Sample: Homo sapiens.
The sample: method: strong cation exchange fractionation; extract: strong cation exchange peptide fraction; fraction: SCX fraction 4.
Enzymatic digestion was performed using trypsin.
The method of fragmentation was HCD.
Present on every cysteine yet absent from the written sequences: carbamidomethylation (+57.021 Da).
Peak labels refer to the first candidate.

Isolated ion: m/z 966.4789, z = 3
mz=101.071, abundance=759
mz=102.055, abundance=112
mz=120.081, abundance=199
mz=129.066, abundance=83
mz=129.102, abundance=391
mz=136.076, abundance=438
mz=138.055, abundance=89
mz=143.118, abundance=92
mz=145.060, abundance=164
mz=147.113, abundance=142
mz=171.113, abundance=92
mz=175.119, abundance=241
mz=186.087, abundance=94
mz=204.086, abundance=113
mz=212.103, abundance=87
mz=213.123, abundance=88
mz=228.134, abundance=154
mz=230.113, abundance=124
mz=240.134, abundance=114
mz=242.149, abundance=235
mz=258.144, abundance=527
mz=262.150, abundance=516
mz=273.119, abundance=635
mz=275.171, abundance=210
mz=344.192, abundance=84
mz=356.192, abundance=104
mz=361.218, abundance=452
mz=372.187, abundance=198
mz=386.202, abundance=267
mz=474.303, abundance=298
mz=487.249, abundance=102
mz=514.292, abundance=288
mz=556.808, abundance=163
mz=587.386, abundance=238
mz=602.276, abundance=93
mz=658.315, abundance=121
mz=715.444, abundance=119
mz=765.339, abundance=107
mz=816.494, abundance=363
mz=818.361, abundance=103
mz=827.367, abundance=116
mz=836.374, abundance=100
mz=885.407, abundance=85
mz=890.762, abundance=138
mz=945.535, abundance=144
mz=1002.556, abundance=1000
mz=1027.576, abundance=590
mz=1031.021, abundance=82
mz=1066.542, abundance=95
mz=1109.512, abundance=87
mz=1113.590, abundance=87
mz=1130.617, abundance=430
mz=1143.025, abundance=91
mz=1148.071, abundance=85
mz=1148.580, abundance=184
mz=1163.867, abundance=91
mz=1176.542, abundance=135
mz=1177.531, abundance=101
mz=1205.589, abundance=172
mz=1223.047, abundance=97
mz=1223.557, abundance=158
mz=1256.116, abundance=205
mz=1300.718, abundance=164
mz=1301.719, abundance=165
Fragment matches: 1002.556 (y9) | 101.071 (Imm-Q) | 258.144 (b3) | 262.150 (y2) | 361.218 (y3) | 136.076 (Imm-Y) | 1130.617 (y10) | 816.494 (y7) | 474.303 (y4) | 386.202 (b4) | 175.119 (y1) | 587.386 (y5) | 242.149 (int. LQ) | 1256.116 (y23++) | 1148.580 (y21++ iso1) | 1205.589 (y22++) | 1301.719 (y12 iso1) | 1300.718 (y12) | 145.060 (b2) | 556.808 (y10-H2O++) | 945.535 (y8) | 1176.542 (b11-H2O) | 230.113 (int. QT) | 715.444 (y6) | 827.367 (b16++) | 240.134 (b3-H2O) | 102.055 (Imm-E) | 765.339 (b7) | 356.192 (int. GLQG) | 818.361 (b8-H2O) | 487.249 (b5) | 1177.531 (b11-NH3) | 836.374 (b8) | 1066.542 (y20++) | 186.087 (int. QG) | 602.276 (b6) | 143.118 (int. GL-CO) | 171.113 (int. GL) | 1113.590 (y10-NH3) | 212.103 (int. QT-H2O) | 1148.071 (y21++) | 344.192 (y3-NH3) | 1031.021 (y19++)
Top candidate: SGLQTDYATEKESADGLQGETQLLVSR via the M+1 peak
Conf.: 90%
Other contenders: -
Modifications: none | Molecular formula: C121H198N34O48 | Explained intensity: 70% | Backbone bonds with an ion: 19 of 26 | Source protein: Proliferation marker protein Ki-67 (MKI67, P46013) | Stretches of unproven order: S1-G2, T9-D15